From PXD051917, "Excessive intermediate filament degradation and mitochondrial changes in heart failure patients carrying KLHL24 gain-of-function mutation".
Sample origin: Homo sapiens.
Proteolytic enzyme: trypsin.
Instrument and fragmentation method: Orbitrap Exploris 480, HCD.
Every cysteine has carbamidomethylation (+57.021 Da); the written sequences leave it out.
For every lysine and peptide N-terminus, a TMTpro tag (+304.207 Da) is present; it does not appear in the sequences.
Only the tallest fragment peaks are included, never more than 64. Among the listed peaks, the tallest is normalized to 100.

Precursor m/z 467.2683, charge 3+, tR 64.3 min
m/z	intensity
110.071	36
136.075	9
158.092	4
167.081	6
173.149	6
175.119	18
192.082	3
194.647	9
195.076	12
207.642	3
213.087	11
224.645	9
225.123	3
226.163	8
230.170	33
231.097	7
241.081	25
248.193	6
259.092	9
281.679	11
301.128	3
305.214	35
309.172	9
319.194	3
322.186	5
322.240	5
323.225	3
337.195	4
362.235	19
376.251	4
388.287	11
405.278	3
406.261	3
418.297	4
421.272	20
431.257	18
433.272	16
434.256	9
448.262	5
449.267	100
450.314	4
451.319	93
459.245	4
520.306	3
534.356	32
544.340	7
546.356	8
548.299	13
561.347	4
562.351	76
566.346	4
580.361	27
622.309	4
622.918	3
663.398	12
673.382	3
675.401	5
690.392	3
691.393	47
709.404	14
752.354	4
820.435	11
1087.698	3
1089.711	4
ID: GSLEEEK
Certainty: secure
Modified residues: only the fixed ones
Formula: C48[13C]14H104N10[15N]4O21
Share of listed intensity explained: 64%
Precursor neutral mass: 1398.783 Da
Residues whose order the peaks leave open: none
Interpreted peaks:
449.267,b(2)
451.319,y(1)
562.351,b(3)
691.393,b(4)
305.214,intact tag
534.356,a(3)
580.361,y(2)
241.081,int(EE-H2O)
421.272,a(2)
362.235,b(1)
431.257,b(2)-H2O
709.404,y(3)
663.398,a(4)
281.679,y(2)-H2O(2+)
820.435,b(5)
259.092,int(EE)
226.163,y(1)(2+)
231.097,int(EE-CO)
544.340,b(3)-H2O
673.382,b(4)-H2O